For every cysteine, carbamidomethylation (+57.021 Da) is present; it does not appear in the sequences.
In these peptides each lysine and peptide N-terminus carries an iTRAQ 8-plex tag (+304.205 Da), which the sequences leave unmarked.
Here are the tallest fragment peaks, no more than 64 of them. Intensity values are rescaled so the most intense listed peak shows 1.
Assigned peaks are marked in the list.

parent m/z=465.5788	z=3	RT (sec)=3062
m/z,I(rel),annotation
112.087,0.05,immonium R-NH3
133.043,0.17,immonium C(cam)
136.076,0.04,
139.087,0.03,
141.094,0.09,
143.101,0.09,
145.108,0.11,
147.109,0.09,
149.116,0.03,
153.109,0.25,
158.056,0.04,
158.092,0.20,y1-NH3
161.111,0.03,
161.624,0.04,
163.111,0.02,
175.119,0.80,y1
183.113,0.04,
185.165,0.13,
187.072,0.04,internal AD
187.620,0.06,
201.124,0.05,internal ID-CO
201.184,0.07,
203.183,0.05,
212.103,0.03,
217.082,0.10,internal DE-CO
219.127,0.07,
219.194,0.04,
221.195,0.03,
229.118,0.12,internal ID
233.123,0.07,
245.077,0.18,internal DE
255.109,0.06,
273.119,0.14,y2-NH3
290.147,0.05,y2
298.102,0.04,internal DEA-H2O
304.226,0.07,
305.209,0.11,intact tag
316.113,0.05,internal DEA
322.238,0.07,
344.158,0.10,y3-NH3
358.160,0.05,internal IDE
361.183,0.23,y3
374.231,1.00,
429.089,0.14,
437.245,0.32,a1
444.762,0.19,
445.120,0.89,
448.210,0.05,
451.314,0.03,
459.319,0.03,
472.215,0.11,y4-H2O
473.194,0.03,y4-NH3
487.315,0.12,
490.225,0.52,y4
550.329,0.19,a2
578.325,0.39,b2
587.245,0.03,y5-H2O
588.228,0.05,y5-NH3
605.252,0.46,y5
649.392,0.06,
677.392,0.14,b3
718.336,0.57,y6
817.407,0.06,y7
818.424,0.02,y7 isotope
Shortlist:
#1 CLVIDEADR 99%
Elemental formula: C51[13C]7H99N16[15N]O20S
Monoisotopic mass: 1393.7178 Da
Explained intensity: 56%
Cleavages seen: 7 of 8
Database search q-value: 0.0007
Neutral mass: 1393.715 Da
Residues the ladder does not order: C1-L2

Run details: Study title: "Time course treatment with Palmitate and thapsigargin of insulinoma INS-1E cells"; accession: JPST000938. Organism(s): Rattus rattus. Sample conditions: material: INS-1E insulinoma cells; strain: INS-1E. Peptides were generated by digestion with trypsin. Setup: LTQ Orbitrap Velos, HCD.